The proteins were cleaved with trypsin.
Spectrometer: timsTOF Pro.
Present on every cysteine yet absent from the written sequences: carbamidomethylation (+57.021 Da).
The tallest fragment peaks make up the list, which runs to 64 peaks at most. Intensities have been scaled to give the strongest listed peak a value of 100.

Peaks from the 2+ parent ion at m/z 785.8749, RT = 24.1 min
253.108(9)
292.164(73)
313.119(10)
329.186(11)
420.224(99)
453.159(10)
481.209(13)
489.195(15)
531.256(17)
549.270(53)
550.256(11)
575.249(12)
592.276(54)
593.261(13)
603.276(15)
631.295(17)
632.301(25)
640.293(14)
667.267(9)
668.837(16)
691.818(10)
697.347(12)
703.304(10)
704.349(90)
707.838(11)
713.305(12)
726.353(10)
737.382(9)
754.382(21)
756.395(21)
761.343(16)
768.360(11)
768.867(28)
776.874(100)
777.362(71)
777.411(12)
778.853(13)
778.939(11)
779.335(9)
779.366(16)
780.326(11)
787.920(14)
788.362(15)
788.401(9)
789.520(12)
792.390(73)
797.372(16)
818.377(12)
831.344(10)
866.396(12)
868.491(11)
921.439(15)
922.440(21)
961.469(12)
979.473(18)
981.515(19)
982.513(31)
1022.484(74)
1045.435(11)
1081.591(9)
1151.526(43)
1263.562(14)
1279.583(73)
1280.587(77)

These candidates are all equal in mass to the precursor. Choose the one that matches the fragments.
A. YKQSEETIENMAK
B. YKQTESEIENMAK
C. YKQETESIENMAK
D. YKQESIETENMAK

(C)
The b and y ion matches total 9 for A, 10 for B, 14 for C and 10 for D.

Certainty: very strong
Fragment annotation: 592.276 -> y5, 792.390 -> y7, 921.439 -> y8, 1022.484 -> y9, 1151.526 -> y10, 1279.583 -> y11, 640.293 -> y11^2, 704.349 -> y12^2, 292.164 -> b2, 420.224 -> b3, 549.270 -> b4, 779.366 -> b6, 866.396 -> b7, 979.473 -> b8, 575.249 -> y5-NH3, 631.295 -> y11-H2O^2, 531.256 -> b4-H2O, 632.301 -> b5-H2O, 761.343 -> b6-H2O, 961.469 -> b8-H2O, 603.276 -> b10-NH3^2, 776.874 -> p-H2O^2, 777.362 -> p-NH3^2, 1280.587 -> y11 M+1